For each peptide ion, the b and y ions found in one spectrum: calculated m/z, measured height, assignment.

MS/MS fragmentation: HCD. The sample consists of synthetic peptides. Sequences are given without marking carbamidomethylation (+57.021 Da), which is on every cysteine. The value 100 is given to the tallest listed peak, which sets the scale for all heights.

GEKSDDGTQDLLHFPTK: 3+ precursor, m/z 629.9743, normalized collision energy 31
147.113 40 y1
187.071 23 b2
248.160 15 y2
315.166 31 b3
315.174 31 y5^2+
345.140 5 b7^2+
345.213 98 y3
371.716 12 y6^2+
395.664 8 b8^2+
402.198 9 b4
428.258 17 y7^2+
485.771 5 y8^2+
492.282 67 y4
517.207 27 b10^2+
549.801 7 y9^2+
628.835 21 y11^2+
629.341 100 y5
632.252 19 b6
686.349 22 y12^2+
689.274 14 b7
698.821 20 b13^2+
742.425 41 y6
743.862 17 y13^2+
772.355 32 b14^2+
787.378 58 y14^2+
790.321 12 b8
851.426 29 y15^2+
855.509 17 y7
871.405 9 b16^2+
970.536 32 y8
1033.407 22 b10
1098.594 9 y9
1146.491 8 b11
1259.575 10 b12

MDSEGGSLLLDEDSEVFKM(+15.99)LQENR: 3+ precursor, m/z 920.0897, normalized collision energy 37
175.119 28 y1
247.075 100 b2
289.162 43 y2
334.107 44 b3
418.204 19 y3
467.742 6 y7^2+
541.277 4 y8^2+
546.263 42 y4
659.347 47 y5
698.848 5 y11^2+
756.362 6 y12^2+
806.383 27 y6
878.396 12 y14^2+
934.477 26 y7
934.938 12 y15^2+
991.480 9 y16^2+
1081.546 26 y8
1180.614 12 y9
1396.689 8 y11
1511.716 8 y12
1755.785 6 y14

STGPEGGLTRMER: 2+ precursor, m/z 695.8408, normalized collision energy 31
175.119 90 y1
189.087 10 b2
304.162 6 y2
435.202 12 y3
460.243 100 y8^2+
472.204 6 b5
573.290 35 y10^2+
601.801 61 y11^2+
652.325 13 y12^2+
862.456 6 y7
919.478 9 y8
956.480 6 b10
1087.520 5 b11
1216.563 42 b12

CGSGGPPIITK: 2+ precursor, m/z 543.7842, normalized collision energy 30
147.113 40 y1
218.059 83 b2
248.160 91 y2
305.091 71 b3
334.721 27 y6^2+
361.245 50 y3
362.113 7 b4
363.231 3 y7^2+
419.134 7 b5
435.258 3 y9^2+
474.329 3 y4
516.187 2 b6
571.381 23 y5
668.434 100 y6
725.456 55 y7
726.324 22 b8
782.477 98 y8
839.408 14 b9
869.509 92 y9
926.531 45 y10
940.456 2 b10

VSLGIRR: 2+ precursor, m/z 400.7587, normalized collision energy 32
175.119 100 y1
187.108 30 b2
251.166 9 y4^2+
307.708 39 y5^2+
331.220 2 y2
351.224 76 y6^2+
357.213 3 b4
444.304 3 y3
470.297 2 b5
501.326 26 y4
614.410 16 y5
626.398 21 b6
701.442 37 y6

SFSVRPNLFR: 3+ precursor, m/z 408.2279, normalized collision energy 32
175.119 10 y1
235.108 5 b2
322.140 1 b3
322.187 2 y2
323.687 1 y5^2+
401.738 6 y6^2+
435.271 1 y3
451.272 10 y7^2+
494.788 100 y8^2+
549.314 1 y4
568.322 9 y9^2+
646.367 17 y5

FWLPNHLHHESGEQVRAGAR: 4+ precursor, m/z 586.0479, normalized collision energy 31
175.119 4 y1
334.155 40 b2
374.215 1 y4
379.225 3 y7^2+
432.885 5 y12^3+
447.239 3 b3
478.571 1 y13^3+
515.773 6 y10^2+
561.952 11 y15^3+
580.294 10 y11^2+
599.967 8 y16^3+
632.318 100 y17^3+
648.824 14 y12^2+
670.012 49 y18^3+
717.353 24 y13^2+
732.039 4 y19^3+
773.895 10 y14^2+
792.871 2 b13^2+
842.425 4 y15^2+
899.446 3 y16^2+
947.973 2 y17^2+

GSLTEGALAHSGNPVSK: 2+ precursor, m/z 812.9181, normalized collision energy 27
145.061 2 b2
147.113 15 y1
234.145 71 y2
258.145 11 b3
333.213 4 y3
359.193 26 b4
413.214 3 y8^2+
430.266 59 y4
448.733 2 y9^2+
488.235 9 b5
505.275 3 y10^2+
540.793 7 y11^2+
541.267 2 b12^2+
544.309 5 y5
545.257 3 b6
569.304 30 y12^2+
598.289 38 b13^2+
601.330 24 y6
616.294 20 b7
633.826 29 y13^2+
646.815 14 b14^2+
684.349 66 y14^2+
688.362 62 y7
696.349 6 b15^2+
729.378 15 b8
739.865 9 b16^2+
740.891 31 y15^2+
784.407 7 y16^2+
800.415 15 b9
825.421 100 y8
896.458 93 y9
937.474 26 b10
1009.543 57 y10
1024.506 12 b11
1080.580 18 y11
1137.601 70 y12
1195.570 51 b13
1266.644 30 y13
1292.623 4 b14
1367.691 19 y14
1391.691 34 b15
1478.723 7 b16

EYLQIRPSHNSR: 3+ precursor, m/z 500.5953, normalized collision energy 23
175.119 2 y1
257.130 3 y4^2+
293.113 16 b2
349.172 4 y6^2+
376.194 4 y3
406.197 2 b3
427.223 44 y7^2+
483.765 77 y8^2+
547.794 98 y9^2+
600.285 2 y5
604.336 100 y10^2+
685.868 11 y11^2+
697.338 14 y6

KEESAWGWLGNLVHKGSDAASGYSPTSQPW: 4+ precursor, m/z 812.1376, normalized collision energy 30
205.097 8 y1
258.145 1 b2
302.150 100 y2
545.257 1 b5
731.336 1 b6
761.038 1 b22^3+
788.357 3 b7
802.373 1 y7
839.072 4 y24^3+
844.403 7 b24^3+
876.754 3 b25^3+
910.437 2 b26^3+
939.447 3 b27^3+
974.437 4 b8
982.134 5 b28^3+
997.990 1 b18^2+
1033.508 3 b19^2+
1069.027 3 b20^2+
1087.521 2 b9
1112.543 2 b21^2+
1222.585 7 b23^2+
1258.104 6 y24^2+
1258.585 1 b11
1266.101 16 b24^2+

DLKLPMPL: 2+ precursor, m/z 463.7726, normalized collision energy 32
132.102 3 y1
229.155 100 y2
284.179 1 b5^2+
357.213 6 b3
360.195 1 y3
457.248 2 y4
470.297 26 b4
698.391 18 b6